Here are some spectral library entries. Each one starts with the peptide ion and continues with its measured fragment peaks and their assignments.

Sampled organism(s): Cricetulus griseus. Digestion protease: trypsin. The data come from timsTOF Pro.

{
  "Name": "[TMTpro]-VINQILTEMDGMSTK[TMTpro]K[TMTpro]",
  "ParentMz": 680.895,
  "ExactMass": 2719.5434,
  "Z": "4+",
  "data": {"259.264": 999, "265.284": 954, "257.258": 851, "251.201": 841, "261.270": 774, "253.242": 674, "759.464": [483, "b(4)"], "631.407": [262, "b(3)"], "517.367": [218, "b(2)"], "404.285": [207, "b(1)"], "872.550": [121, "b(5)"], "1259.771": [112, "y(6)"], "731.478": [103, "a(4)"], "648.439": 76, "603.410": [67, "a(3)"], "1374.782": [66, "y(7)"], "1506.750": 59, "167.093": 54, "115.052": 50, "1849.010": [49, "y(11)"], "301.197": 47, "536.854": 47, "376.289": [46, "a(1)"], "369.171": 41, "239.069": 41, "883.626": [39, "y(2)"], "197.133": 39, "152.108": 37, "868.467": [37, "y(10)^2+"], "219.083": 36, "742.438": [34, "b(4)-NH3"], "451.317": [34, "y(1)"], "203.102": 33, "230.171": 33, "279.193": 32, "173.147": 31, "147.111": 31, "733.480": 31, "317.207": 30, "758.470": 28, "104.055": [27, "imm M"], "136.066": 27, "536.358": [27, "y(4)^2+"], "337.232": 27, "316.206": 26, "728.507": 24, "837.474": 24, "824.514": 24, "786.467": 24, "180.088": 23, "576.370": 23, "351.316": 22, "859.459": [22, "y(10)-H2O^2+"], "827.522": 21, "139.052": 20, "653.970": 18, "492.840": [18, "y(3)^2+"], "818.951": 17, "916.514": 17, "1036.680": 16, "183.130": 16, "910.567": 16, "609.426": 16, "1634.922": 16}
}
Probability: 99%

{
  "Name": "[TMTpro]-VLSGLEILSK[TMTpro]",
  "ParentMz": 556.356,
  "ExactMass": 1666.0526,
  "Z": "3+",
  "data": {"261.270": 999, "267.290": 922, "265.284": 908, "255.250": 772, "257.256": 764, "253.245": 644, "661.418": [433, "b(4)"], "903.545": [224, "b(6)"], "538.350": [199, "y(2)"], "774.500": [172, "b(5)"], "404.283": [162, "b(1)"], "120.082": 148, "651.435": [135, "y(3)"], "533.321": 129, "604.401": [125, "b(3)"], "680.389": 102, "746.511": [98, "y(4)-H2O"], "451.319": [85, "y(1)"], "638.389": 80, "517.363": [68, "b(2)"], "564.403": 62, "709.418": 52, "376.286": [46, "a(1)"], "643.406": [44, "b(4)-H2O"], "875.548": [39, "y(5)-H2O"], "203.104": 37, "663.475": 36, "136.078": 34, "764.520": [33, "y(4)"], "285.228": 29, "159.099": 27, "418.303": 27, "891.501": 27, "233.182": 27, "586.383": [26, "b(3)-H2O"], "633.418": [26, "y(3)-H2O"], "341.191": 26, "548.340": 25, "305.216": [25, "whole tag"], "357.332": 24, "281.189": 24, "347.300": 23, "215.137": 23, "249.143": 23, "173.145": 19, "103.056": 17, "230.169": 17, "183.115": 17, "144.084": 16, "231.168": 15, "327.196": 14, "893.566": [14, "y(5)"], "110.061": 13, "349.308": 13, "773.506": 13, "660.428": 12, "748.475": 12, "606.394": 12, "199.178": 11, "369.330": 11, "362.235": 11, "256.147": 10, "863.498": 10}
}
Probability: 99%

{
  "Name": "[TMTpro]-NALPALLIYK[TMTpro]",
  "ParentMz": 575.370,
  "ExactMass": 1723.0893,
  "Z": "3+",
  "data": {"261.270": 999, "265.284": 995, "259.264": 977, "255.250": 969, "253.244": 728, "603.376": [697, "b(3)"], "490.294": [526, "b(2)"], "771.465": [439, "b(5)"], "614.380": [328, "y(2)"], "141.103": 250, "169.099": 193, "451.317": [185, "y(1)"], "239.156": 167, "419.260": [150, "b(1)"], "136.077": [128, "imm Y"], "727.463": [107, "y(3)"], "462.300": [105, "a(2)"], "884.551": [63, "b(6)"], "743.471": [60, "a(5)"], "119.054": 53, "1190.742": 53, "700.430": [52, "b(4)"], "1303.814": 41, "465.245": 37, "518.834": 37, "562.350": 36, "1008.678": 35, "183.142": 35, "726.455": 33, "345.286": 33, "219.179": 32, "675.378": 29, "418.262": 29, "921.580": 28, "349.207": 27, "489.292": 25, "638.412": 24, "840.551": [23, "y(4)"], "602.372": 22, "248.188": 21, "647.386": 21, "391.261": [20, "a(1)"], "767.456": 20, "770.472": 19, "508.307": 19, "678.416": 19, "115.053": 19, "233.174": 18, "347.286": 18, "371.298": 18, "282.182": [17, "internal-ALP"], "350.723": 17, "1416.891": 17, "517.369": 17, "230.171": 17, "856.552": [16, "a(6)"], "305.216": [16, "whole tag"], "154.160": 15, "847.541": 15, "1147.760": 15, "586.347": [14, "b(3)-NH3"], "437.257": 14, "878.520": 14, "547.347": 14}
}
Probability: 99%

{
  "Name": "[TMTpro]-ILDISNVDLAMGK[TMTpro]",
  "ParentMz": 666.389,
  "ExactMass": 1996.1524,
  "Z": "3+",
  "data": {"257.256": 999, "265.284": 864, "259.264": 837, "255.250": 835, "261.270": 813, "646.408": [763, "b(3)"], "253.242": 716, "508.341": [361, "y(2)"], "759.490": [331, "b(4)"], "639.379": [318, "y(3)"], "960.568": [234, "b(6)"], "828.512": [199, "b(5)-H2O"], "710.416": [193, "y(4)"], "846.524": [185, "b(5)"], "201.124": 152, "531.383": [142, "b(2)"], "418.298": [136, "b(1)"], "186.125": 85, "451.318": [74, "y(1)"], "942.520": 65, "120.081": 58, "1174.662": [57, "b(8)"], "731.492": [51, "a(4)"], "202.088": 50, "281.192": 47, "347.183": 46, "459.332": 45, "533.327": 45, "423.760": 41, "416.187": 40, "823.467": 40, "313.116": 39, "457.230": 39, "152.072": 39, "1041.614": [36, "b(7)-H2O"], "427.263": 35, "173.149": 34, "183.116": 33, "256.135": 32, "187.106": 31, "390.309": 29, "185.058": 29, "645.409": 29, "529.277": 28, "110.059": 27, "578.314": 26, "465.356": 25, "271.148": 25, "207.100": 25, "548.404": 25, "331.146": 25, "675.362": 24, "305.218": 24, "932.576": [23, "a(6)"], "275.126": 23, "938.525": [22, "y(6)"], "1793.822": 22, "1237.770": 21, "1158.644": 20, "191.080": 20, "530.374": 19, "914.558": 19, "197.092": 18, "300.145": 18}
}
Probability: 99%